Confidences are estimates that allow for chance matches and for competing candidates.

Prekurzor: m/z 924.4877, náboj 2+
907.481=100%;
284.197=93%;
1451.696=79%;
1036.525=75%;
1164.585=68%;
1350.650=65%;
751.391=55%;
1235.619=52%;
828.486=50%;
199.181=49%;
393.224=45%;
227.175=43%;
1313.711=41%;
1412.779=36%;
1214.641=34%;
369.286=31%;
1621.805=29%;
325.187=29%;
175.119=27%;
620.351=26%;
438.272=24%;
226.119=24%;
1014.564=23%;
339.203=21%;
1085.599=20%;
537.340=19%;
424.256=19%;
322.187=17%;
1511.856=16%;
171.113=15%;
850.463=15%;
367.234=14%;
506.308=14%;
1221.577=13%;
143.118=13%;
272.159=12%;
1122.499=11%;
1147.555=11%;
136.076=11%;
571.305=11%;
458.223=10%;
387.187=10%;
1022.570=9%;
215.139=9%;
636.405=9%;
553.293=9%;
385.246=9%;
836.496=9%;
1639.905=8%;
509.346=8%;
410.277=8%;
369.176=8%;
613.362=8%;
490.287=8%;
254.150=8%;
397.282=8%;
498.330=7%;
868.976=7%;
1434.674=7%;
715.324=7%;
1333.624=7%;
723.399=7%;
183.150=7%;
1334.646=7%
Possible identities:
* LLGLTDAQEGVMNIAFR [99%]
Monoisotopic mass: 1846.9611 Da | Error: -0.1 ppm | Matched intensity: 65% | Cleavages seen: 15 of 16 | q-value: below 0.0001 | Protein: Helicase HerA-like C-terminal domain-containing protein (Pden_1380, A1B1T7) | Residues: 136-152 | Observed mass: 1846.961 Da
Annotation: [(175.119, "y1"), (322.187, "y2"), (393.224, "y3"), (506.308, "y4"), (620.351, "y5"), (751.391, "y6"), (850.463, "y7"), (907.481, "y8"), (1036.525, "y9"), (1164.585, "y10"), (1235.619, "y11"), (1350.650, "y12"), (1451.696, "y13"), (1621.805, "y15"), (227.175, "b2"), (284.197, "b3"), (397.282, "b4"), (498.330, "b5"), (1147.555, "y10-NH3"), (1333.624, "y12-NH3"), (1434.674, "y13-NH3"), (199.181, "a2"), (369.286, "a4"), (143.118, "internal LG-CO"), (171.113, "internal LG"), (215.139, "internal LT"), (254.150, "internal GLT-H2O"), (272.159, "internal GLT"), (385.246, "internal LGLT"), (387.187, "internal GLTD")]

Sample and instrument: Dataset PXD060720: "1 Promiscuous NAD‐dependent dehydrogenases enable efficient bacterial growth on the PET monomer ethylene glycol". The biological material was derived from Paracoccus denitrificans SD1. The proteins were cleaved with trypsin. Mass spectrometer Orbitrap Exploris 480, fragmentation HCD.